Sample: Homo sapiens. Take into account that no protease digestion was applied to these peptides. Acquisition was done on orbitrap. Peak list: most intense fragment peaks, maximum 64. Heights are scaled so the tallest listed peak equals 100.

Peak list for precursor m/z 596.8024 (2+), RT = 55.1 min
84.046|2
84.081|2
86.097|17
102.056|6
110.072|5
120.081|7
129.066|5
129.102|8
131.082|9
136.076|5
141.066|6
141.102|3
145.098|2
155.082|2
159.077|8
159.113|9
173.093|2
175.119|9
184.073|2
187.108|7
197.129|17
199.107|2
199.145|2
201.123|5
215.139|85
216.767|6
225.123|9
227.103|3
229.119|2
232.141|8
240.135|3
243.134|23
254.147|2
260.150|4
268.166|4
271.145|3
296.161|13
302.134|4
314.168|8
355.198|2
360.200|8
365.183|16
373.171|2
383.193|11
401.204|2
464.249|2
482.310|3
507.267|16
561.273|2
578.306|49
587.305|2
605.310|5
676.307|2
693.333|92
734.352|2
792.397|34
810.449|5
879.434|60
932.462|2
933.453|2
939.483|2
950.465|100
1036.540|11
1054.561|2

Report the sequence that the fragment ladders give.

From precursor m/z 596.8024 and charge 2+, the neutral mass comes to 1191.590 Da.

y ions: C-terminus first, starting mass water plus a proton (19.018):
y1 175.119: +156.101 = R
y2 232.141: +57.022 = G
y3 360.200: +128.059 = Q
y4 507.267: +147.067 = F
y5 578.306: +71.039 = A
y6 693.333: +115.027 = D
y7 792.397: +99.064 = V
y8 879.434: +87.037 = S
y9 950.465: +71.031 = A
Subtracting the last y ion from MH+: 242.13 = a mass that would fit E + L/I, or K + N

The b ions, taken from the N-terminus, build up from a proton (1.007):
b2 243.134: +242.127 = a mass that would fit E + L/I, or K + N
b3 314.168: +71.034 = A
b4 401.204: +87.036 = S

Result: [242.127]ASVDAFQGR, incomplete where a mass is shown.

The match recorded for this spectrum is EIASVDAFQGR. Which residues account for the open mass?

242.127: EI, 242.127 by calculation
The peptide's calculated mass is 1191.588 Da.

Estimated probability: 0.99
Peak labels:
y9+	950.47
y6+	693.33
a2+	215.14
y8+	879.43
y5+	578.31
y7+	792.40
b2+	243.13
imm L/I	86.10
y4+	507.27
b3-H2O+	296.16
b4-H2O+	383.19
internal-AS-CO	131.08
internal-SV-CO	159.11
b2-H2O+	225.12
y1+	175.12
internal-AS	159.08
y3+	360.20
y2+	232.14
b3+	314.17
internal-SV	187.11
imm F	120.08
internal-AS-H2O	141.07
a1+	102.06
internal-SVD	302.13
y5-NH3+	561.27
y6-NH3+	676.31
b4+	401.20
y9-H2O+	932.46
imm E-H2O	84.05
internal-ASVD	373.17